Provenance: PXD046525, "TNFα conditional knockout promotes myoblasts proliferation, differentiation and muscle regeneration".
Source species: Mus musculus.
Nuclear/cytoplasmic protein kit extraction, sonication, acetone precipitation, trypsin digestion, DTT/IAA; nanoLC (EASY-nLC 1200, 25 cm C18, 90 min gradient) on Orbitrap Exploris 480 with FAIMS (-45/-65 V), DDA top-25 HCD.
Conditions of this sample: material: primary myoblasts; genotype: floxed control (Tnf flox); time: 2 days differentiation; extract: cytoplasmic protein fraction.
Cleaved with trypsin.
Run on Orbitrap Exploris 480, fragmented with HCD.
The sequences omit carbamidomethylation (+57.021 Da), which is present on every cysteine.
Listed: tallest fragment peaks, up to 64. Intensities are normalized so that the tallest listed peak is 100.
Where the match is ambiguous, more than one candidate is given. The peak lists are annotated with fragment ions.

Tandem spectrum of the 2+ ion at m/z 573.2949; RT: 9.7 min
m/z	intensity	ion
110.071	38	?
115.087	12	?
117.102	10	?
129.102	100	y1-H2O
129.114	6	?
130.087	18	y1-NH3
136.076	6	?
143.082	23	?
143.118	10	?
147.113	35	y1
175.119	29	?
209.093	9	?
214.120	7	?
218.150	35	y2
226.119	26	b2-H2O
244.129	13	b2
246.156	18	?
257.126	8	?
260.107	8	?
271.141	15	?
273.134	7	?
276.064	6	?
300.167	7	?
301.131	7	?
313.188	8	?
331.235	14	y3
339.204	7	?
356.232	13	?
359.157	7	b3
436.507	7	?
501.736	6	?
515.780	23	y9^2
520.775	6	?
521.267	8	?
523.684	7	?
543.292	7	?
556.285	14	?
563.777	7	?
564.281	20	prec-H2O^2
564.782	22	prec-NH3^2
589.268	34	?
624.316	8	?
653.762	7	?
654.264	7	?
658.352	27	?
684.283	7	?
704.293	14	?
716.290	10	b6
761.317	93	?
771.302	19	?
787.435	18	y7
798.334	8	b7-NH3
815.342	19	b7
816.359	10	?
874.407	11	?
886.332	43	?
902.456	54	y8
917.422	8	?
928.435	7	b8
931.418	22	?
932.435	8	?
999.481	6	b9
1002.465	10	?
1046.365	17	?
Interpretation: DKDNENVIAK
Chance of being right: 0.99
Modifications: none; Calculated monoisotopic mass: 1144.5724 Da; Mass error: +2.5 ppm; Explained intensity: 40%; Bonds covered: 7 of 9; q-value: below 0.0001; From protein: TATA element modulatory factor (Tmf1, B9EKI3); Location: 581-590; Species: Mus musculus; Measured neutral mass: 1144.575 Da